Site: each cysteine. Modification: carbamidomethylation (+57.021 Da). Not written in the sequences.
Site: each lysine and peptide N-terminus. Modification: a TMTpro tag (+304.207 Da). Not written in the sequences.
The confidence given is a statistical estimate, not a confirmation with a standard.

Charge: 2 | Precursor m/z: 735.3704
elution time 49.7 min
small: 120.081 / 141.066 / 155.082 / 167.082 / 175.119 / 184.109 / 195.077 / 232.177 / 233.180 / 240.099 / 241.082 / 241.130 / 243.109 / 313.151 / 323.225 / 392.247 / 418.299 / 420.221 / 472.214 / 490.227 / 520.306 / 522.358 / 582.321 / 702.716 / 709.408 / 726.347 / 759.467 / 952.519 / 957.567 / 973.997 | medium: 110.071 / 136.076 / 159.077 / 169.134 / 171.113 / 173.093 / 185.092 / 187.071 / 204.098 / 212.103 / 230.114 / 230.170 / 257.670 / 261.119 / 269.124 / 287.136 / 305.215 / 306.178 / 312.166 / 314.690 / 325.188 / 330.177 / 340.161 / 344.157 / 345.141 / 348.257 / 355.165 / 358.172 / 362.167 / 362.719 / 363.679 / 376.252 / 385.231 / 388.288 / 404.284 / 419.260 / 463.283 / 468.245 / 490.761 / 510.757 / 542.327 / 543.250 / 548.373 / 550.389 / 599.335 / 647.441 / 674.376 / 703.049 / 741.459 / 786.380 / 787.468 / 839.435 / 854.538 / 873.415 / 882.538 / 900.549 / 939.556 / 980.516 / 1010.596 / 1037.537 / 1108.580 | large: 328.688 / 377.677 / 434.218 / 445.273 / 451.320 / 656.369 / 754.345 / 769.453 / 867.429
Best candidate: AS(+79.97)PNLIGATGAN (prob. 0.99)
Formula: C53[13C]7H102N15[15N]2O23P
Calculated mass: 1468.7248 Da
Error: +1.0 ppm
Explained intensity: 48%
Bonds covered: 9 of 11
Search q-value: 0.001
Peptide ends: one end was not made by the enzyme
Labelled peaks:
204.098,y2
261.119,y3
362.167,y4
490.227,y6
376.252,b1
543.250,b2
754.345,b4
867.429,b5
980.516,b6
1037.537,b7
1108.580,b8
187.071,y2-NH3
243.109,y3-H2O
344.157,y4-H2O
345.141,y4-NH3
472.214,y6-H2O
445.273,b2-H3PO4
542.327,b3-H3PO4
656.369,b4-H3PO4
769.453,b5-H3PO4
882.538,b6-H3PO4
939.556,b7-H3PO4
1010.596,b8-H3PO4
348.257,a1
726.347,a4
839.435,a5
952.519,a6
212.103,internal GAT-H2O
230.114,internal GAT
287.136,internal GATG
325.188,internal PNL
305.215,whole tag

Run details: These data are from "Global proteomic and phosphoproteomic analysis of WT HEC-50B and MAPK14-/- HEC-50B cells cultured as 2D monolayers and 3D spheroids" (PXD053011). The sample comes from Homo sapiens. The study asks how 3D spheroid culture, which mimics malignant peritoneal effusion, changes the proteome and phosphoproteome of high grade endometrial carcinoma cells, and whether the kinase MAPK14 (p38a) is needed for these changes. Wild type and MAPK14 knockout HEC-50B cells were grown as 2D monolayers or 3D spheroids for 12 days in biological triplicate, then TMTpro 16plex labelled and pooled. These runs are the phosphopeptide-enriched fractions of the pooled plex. Recorded for this sample: strain: HEC-50B; material: cells; time: 12 days culture; extract: phosphopeptides (Fe-NTA enrichment); mixed conditions: wild type and MAPK14 knockout, 2D monolayer and 3D spheroid; fraction: 1. Digest: trypsin. MS2 spectra: HCD, acquired on Orbitrap Exploris 480.